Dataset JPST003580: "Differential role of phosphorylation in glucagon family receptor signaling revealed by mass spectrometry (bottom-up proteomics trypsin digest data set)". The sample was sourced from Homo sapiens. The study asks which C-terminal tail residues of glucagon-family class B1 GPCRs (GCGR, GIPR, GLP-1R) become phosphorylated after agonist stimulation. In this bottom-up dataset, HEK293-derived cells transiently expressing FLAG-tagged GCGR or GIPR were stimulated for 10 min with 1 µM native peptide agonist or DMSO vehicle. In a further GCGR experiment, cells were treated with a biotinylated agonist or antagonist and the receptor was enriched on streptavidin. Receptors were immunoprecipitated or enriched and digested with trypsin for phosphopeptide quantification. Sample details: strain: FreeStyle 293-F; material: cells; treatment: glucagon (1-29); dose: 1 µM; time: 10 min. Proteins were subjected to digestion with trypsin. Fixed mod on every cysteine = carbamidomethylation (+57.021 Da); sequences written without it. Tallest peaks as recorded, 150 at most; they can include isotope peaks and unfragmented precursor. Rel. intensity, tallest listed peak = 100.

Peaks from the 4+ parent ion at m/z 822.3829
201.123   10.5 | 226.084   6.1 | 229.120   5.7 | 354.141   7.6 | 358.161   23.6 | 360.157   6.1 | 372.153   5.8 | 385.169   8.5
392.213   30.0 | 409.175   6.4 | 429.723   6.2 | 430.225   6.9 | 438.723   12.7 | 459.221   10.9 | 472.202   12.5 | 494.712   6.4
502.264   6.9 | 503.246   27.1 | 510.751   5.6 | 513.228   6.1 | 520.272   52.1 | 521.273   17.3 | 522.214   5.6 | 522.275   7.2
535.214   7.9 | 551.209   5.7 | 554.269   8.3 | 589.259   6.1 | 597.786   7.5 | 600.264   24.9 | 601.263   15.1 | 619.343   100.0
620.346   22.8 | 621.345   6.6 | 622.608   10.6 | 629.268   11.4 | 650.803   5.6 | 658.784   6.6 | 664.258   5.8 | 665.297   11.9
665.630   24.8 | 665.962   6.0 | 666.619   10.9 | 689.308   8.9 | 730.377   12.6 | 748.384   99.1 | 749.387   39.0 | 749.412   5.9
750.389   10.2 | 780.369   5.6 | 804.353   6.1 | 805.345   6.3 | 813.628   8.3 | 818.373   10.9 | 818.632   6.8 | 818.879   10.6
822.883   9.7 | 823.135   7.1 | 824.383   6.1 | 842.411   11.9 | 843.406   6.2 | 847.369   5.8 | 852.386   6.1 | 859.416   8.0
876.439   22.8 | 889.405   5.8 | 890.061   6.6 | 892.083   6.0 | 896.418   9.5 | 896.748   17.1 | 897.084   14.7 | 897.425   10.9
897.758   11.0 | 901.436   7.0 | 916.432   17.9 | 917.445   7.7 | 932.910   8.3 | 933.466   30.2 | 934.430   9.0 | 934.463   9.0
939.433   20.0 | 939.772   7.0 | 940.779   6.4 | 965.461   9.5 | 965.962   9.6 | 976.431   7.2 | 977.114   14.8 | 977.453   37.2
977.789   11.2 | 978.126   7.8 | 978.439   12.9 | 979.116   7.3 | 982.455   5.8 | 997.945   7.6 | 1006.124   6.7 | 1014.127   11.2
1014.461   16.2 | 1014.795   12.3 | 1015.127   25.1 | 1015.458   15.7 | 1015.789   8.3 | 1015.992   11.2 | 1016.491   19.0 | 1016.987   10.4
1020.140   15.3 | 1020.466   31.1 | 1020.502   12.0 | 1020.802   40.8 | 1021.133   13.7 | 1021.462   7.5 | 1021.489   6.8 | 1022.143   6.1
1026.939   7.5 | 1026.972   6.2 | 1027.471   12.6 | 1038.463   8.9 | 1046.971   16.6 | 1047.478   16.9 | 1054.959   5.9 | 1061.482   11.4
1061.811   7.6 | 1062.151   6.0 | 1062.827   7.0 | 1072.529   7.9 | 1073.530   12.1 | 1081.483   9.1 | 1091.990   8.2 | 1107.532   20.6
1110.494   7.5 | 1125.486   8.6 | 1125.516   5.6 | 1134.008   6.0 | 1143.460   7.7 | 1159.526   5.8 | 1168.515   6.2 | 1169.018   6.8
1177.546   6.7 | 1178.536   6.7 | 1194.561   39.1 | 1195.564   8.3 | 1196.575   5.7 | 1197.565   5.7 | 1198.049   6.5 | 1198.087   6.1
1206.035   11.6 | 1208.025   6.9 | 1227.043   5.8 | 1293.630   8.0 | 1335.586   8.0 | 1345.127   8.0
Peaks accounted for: 392.213 (y4+) | 520.272 (y5+ +Q) | 619.343 (y6+ +V) | 748.384 (y7+ +E) | 876.439 (y8+ +Q) | 438.723 (y8++) | 933.466 (y9+ +G) | 1020.502 (y10+ +S) | 510.751 (y10++) | 1107.532 (y11+ +S) | 554.269 (y11++) | 1194.561 (y12+ +S) | 597.786 (y12++) | 1293.630 (y13+ +V) | 780.369 (y15++ +HE) | 901.436 (y17++ +IE) | 965.461 (y18++ +Q) | 1015.992 (y19++ +T) | 1072.529 (y20++ +I) | 896.418 (y24+++) | 977.114 (y26+++ +NQ) | 1020.140 (y27+++ +E) | 229.120 (b2+ +DI) | 358.161 (b3+ +E) | 472.202 (b4+ +N) | 600.264 (b5+ +Q) | 1143.460 (b9+) | 932.910 (b15++) | 1046.971 (b17++ +EV) | 1134.008 (b19++ +SS) | 1206.035 (b21++ +SG) | 502.264 (y5-H2O+) | 503.246 (y5-NH3+) | 730.377 (y7-H2O+) | 859.416 (y8-NH3+) | 429.723 (y8-H2O++) | 916.432 (y9-NH3+) | 1038.463 (b17-NH3++) | 1081.483 (b18-H2O++) | 1125.486 (b19-NH3++) | 1168.515 (b20-H2O++) | 201.123 (a2+) | 354.141 (internal-ENQ-H2O) | 372.153 (internal-ENQ) | 535.214 (internal-ENQY) | 521.273 (y5+ M+1) | 522.275 (y5+ M+2) | 601.263 (b5+ M+1) | 620.346 (y6+ M+1) | 621.345 (y6+ M+2) | 749.387 (y7+ M+1) | 750.389 (y7+ M+2) | 896.748 (y24+++ M+1) | 897.084 (y24+++ M+2) | 897.425 (y24+++ M+3) | 934.463 (y9+ M+1) | 965.962 (y18++ M+1) | 977.453 (y26+++ M+1) | 977.789 (y26+++ M+2) | 978.126 (y26+++ M+3) | 1016.491 (y19++ M+1) | 1016.987 (y19++ M+2) | 1020.466 (y27+++ M+1) | 1020.802 (y27+++ M+2) | 1021.133 (y27+++ M+3) | 1047.478 (b17++ M+1) | 1169.018 (b20-H2O++ M+1) | 1195.564 (y12+ M+1) | 1196.575 (y12+ M+2)
Shortlist: {"DIENQYETQITQIEHEVSSSGQEVQSSAK + a sodium ion in place of a proton (+21.982 Da) (site open)": "high"}
Species: Homo sapiens